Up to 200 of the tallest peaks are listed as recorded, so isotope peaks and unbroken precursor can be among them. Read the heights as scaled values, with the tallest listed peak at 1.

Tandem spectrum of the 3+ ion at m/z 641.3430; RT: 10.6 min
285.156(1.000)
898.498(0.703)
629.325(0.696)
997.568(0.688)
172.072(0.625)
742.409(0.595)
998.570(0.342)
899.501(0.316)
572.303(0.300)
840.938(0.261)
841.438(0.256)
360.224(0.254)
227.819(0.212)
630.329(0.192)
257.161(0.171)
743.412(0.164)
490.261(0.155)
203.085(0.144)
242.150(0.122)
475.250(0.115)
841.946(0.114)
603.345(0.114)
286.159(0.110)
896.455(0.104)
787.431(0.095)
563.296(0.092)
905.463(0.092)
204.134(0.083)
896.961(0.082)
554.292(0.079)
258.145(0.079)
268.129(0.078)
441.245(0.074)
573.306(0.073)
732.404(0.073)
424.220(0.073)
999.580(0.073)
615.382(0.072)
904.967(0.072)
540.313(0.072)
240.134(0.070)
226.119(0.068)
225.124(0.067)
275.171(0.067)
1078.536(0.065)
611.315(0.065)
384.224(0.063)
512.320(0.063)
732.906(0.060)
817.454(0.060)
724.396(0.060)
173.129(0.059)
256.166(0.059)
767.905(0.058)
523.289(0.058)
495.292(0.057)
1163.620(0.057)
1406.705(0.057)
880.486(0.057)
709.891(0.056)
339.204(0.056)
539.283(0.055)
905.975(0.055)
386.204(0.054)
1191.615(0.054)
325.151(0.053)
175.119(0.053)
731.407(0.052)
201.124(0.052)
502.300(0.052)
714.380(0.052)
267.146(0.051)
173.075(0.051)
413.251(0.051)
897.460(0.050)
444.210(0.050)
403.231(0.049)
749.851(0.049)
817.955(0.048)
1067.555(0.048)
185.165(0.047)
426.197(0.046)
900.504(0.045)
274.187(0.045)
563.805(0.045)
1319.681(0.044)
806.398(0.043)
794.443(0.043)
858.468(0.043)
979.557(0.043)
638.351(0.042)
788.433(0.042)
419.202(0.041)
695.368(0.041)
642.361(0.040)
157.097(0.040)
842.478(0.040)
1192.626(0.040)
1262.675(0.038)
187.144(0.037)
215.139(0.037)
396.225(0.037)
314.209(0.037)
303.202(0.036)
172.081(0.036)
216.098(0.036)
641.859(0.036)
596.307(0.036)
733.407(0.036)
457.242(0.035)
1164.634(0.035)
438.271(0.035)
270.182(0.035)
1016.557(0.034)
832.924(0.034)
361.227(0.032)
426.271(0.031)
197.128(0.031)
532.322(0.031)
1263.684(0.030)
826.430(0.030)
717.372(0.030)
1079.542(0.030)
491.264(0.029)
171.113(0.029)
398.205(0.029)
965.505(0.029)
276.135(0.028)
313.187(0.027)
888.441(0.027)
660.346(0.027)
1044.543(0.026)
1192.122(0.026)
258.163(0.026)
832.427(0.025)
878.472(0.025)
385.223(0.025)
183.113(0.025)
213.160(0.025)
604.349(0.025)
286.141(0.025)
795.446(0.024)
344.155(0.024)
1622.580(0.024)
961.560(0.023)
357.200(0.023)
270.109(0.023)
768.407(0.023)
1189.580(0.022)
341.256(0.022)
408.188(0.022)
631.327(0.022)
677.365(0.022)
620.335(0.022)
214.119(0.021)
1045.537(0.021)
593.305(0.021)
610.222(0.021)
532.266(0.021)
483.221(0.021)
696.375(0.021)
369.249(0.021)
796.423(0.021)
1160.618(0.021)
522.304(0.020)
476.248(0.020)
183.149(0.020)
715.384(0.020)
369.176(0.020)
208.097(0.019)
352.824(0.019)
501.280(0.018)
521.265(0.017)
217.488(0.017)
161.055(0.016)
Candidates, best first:
1) IQFDRPISSFQISQQK (confidence 90%)
Theoretical neutral mass: 1921.0058 Da
Peaks accounted for: 225.12: b2-NH3, 242.15: b2, 257.16: y2-H2O, 258.15: y2-NH3, 258.16: y2-H2O+i, 275.17: y2, 357.20: y6-H2O²⁺, 386.20: y3-NH3, 403.23: y3, 490.26: y4, 491.26: y4+i, 596.31: b10²⁺, 603.35: y5, 604.35: y5+i, 660.35: b5, 709.89: y12²⁺, 714.38: y6-NH3, 715.38: y6-NH3+i, 731.41: y6, 832.43: y14-NH3²⁺, 832.92: y14-NH3²⁺+i, 840.94: y14²⁺, 841.44: y14²⁺+i, 841.95: y14²⁺+2i, 878.47: y7, 896.46: y15-NH3²⁺, 896.96: y15-NH3²⁺+i, 897.46: y15-NH3²⁺+2i, 904.97: y15²⁺, 905.46: y15²⁺+i, 965.51: y8, 1016.56: a9, 1044.54: b9, 1163.62: a10, 1191.62: b10, 1192.63: b10+i, 1262.68: y11, 1263.68: y11+i, 1319.68: b11

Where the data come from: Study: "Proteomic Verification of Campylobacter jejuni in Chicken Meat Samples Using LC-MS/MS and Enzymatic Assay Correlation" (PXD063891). Conditions of this sample: material: bacterial colonies isolated from retail chicken meat; medium: selective agar, microaerobic, 37 °C; extract: whole-cell lysate, in-gel trypsin digest. Digestion enzyme: trypsin. Instrument used: Orbitrap Exploris 240.